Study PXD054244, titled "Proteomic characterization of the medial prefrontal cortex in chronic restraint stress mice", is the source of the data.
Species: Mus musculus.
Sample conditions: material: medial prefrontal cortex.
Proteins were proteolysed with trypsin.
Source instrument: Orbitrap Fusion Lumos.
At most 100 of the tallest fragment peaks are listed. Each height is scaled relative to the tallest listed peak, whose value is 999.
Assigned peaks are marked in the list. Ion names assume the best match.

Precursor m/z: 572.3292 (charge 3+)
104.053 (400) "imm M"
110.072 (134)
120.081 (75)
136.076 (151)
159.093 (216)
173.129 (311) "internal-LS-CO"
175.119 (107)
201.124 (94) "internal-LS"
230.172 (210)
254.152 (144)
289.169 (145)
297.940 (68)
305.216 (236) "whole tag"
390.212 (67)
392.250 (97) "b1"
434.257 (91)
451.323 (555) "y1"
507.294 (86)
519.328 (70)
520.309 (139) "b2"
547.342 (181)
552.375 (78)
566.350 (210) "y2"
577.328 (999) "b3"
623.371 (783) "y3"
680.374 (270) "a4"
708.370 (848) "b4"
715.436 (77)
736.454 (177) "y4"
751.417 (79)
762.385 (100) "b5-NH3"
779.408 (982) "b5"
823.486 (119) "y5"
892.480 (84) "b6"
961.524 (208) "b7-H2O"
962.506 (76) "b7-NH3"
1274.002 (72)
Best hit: [+304.2071]-SQGMALSLGDK[+304.2071] (99%)
Bonds covered: 10 of 10
Order taken from the database: none